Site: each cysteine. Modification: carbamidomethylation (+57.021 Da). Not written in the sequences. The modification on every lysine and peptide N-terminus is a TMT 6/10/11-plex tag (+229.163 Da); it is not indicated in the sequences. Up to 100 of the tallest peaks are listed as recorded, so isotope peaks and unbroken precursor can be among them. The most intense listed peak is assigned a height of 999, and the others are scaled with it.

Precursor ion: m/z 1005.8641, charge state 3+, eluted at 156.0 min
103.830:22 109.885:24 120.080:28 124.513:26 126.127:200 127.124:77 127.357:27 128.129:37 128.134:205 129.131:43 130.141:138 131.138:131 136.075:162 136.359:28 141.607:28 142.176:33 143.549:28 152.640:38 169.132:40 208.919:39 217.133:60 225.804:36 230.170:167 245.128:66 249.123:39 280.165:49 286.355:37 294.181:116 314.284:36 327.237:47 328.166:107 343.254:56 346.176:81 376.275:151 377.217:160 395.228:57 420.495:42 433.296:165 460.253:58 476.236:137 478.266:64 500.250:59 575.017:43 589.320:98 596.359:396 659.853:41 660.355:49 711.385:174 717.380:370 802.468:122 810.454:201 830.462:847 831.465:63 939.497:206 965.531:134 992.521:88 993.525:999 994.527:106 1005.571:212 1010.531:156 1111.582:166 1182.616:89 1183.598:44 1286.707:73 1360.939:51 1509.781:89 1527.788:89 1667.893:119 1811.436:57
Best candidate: MDIAGIYPPVTTPFTATAEVDYGK
Confidence in the match: 99%
Other possibilities: none
PTMs: only the fixed ones; Chemical formula: C133[13C]8H217N27[15N]2O41S; Explained intensity: 81%; Backbone bonds with an ion: 17 of 23; Source protein: 4-hydroxy-2-oxoglutarate aldolase, mitochondrial (HOGA1, A0ABI7Y803); Stretches of unproven order: M1-D2, P8-V10, P13-T15
What each peak is:
imm(F)	120.08
tag reporter	126.13
tag reporter	127.12
tag reporter	128.13
tag reporter	128.13
tag reporter	129.13
tag reporter	130.14
tag reporter	131.14
imm(Y)	136.08
internal-PF-28	217.13
cleaved tag	230.17
internal-PF	245.13
internal-FT	249.12
internal-PPV	294.18
internal-TPF-18	328.17
internal-TPF	346.18
y(1)	376.28
internal-PPVT	395.23
y(2)	433.30
b(2)	476.24
b(3)	589.32
y(3)	596.36
b(4)	660.36
y(4)	711.39
b(5)	717.38
a(6)	802.47
y(5)	810.45
b(6)	830.46
b(6)+i	831.47
y(6)	939.50
a(7)	965.53
y(7)-18	992.52
b(7)	993.53
b(7)+i	994.53
y(7)	1010.53
y(8)	1111.58
y(9)	1182.62
b(10)	1286.71
y(12)-18	1509.78
y(12)	1527.79

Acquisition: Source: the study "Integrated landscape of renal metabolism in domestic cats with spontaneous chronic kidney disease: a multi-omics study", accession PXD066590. Sample from Felis catus. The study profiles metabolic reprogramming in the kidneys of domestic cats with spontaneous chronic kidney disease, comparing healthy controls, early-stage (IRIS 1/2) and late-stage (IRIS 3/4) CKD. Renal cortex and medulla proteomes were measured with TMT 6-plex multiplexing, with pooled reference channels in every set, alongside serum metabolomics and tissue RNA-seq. Sample details: material: kidney cortex. Digestion of the proteins employed trypsin. MS used: Orbitrap Fusion Lumos.